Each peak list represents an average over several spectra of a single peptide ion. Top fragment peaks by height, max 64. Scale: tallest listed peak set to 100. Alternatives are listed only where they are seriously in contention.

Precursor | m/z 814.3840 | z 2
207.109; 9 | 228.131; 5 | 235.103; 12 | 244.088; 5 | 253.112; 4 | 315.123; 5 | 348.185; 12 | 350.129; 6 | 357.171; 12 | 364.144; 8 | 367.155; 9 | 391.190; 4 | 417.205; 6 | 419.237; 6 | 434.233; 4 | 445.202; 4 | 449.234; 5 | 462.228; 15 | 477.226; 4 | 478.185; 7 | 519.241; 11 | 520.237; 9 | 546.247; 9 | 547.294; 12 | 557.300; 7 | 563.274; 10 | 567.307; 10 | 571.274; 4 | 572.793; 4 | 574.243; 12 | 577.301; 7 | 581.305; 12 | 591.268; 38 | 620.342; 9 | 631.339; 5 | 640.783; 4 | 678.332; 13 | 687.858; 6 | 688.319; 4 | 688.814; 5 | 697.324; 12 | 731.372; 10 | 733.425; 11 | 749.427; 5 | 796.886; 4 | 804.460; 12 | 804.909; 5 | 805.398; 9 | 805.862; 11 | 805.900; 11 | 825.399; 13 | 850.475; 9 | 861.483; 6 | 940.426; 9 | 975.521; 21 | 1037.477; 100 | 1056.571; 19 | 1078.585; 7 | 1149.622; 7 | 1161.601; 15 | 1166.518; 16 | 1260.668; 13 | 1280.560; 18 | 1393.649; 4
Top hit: AYLNEPDFMQMLR [99%]
Mods: none
Elemental formula: C72H110N18O21S2
Theoretical neutral mass: 1626.7534 Da
Intensity explained: 57%
Order not fixed by the main ion series: A1-Y2, M11-R13
Peak annotations: 419.24 = y3 | 547.29 = y4 | 678.33 = y5 | 825.40 = y6 | 940.43 = y7 | 1037.48 = y8 | 519.24 = y8 2+ | 1166.52 = y9 | 1280.56 = y10 | 640.78 = y10 2+ | 1393.65 = y11 | 697.32 = y11 2+ | 235.10 = b2 | 348.19 = b3 | 462.23 = b4 | 591.27 = b5 | 688.32 = b6 | 688.81 = y11-NH3 2+ | 445.20 = b4-NH3 | 574.24 = b5-NH3 | 207.11 = a2 | 434.23 = a4 | 563.27 = a5 | 805.86 = precursor-NH3 2+ | 228.13 = LN internal | 244.09 = NE internal | 357.17 = LNE internal | 391.19 = YLN internal | 520.24 = YLNE internal

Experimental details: Sample source (organism): Zea mays. Fragmentation mode: CID.